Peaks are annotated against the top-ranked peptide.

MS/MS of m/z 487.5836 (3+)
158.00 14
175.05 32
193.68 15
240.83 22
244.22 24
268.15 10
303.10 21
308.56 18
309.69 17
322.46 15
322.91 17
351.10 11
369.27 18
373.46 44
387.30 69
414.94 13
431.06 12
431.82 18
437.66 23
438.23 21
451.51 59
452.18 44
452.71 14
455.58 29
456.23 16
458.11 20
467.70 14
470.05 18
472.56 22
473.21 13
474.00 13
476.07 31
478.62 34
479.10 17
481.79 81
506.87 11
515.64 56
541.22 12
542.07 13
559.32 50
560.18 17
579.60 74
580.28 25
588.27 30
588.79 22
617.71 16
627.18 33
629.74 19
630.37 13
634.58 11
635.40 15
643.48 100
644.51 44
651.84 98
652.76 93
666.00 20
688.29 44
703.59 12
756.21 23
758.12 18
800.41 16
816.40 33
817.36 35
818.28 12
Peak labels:
- 175.05: y(1) +R
- 303.10: y(2) +Q
- 431.06: y(3) +Q
- 559.32: y(4) +Q
- 688.29: y(5) +E
- 817.36: y(6) +E
- 474.00: y(7)^2 +E
- 193.68: b(1)^2 +[TMT6plex]-R
- 322.91: b(3)^2 +EE
- 387.30: b(4)^2 +E
- 452.18: b(5)^2 +E
- 515.64: b(6)^2 +Q
- 579.60: b(7)^2 +Q
- 481.79: parent-H2O^3
- 560.18: y(4) M+1
- 818.28: y(6) M+1
Rank 1: [TMT6plex]-REEEEQQQR
Conf.: 0.99
PTMs: a TMT 6/10/11-plex tag on the N-terminus | Cleavages seen: 8 of 8 | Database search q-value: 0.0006 | Precursor neutral mass: 1459.729 Da

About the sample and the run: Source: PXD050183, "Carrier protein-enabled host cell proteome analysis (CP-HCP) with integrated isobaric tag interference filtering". Source organism: Escherichia coli. The study tests how a high-abundance recombinant protein (BSA) interferes with quantification of E. coli host cell proteins in TMT-multiplexed carrier-proteome experiments. It compares MS2 and MS3 (SPS with real-time search) acquisition methods and introduces an interference detection channel to flag co-isolation and co-fragmentation. The enzyme used for digestion was trypsin. Fragmentation by CID; spectra measured on Orbitrap Fusion. Low-resolution MS/MS; allow 0.5 m/z on fragment masses.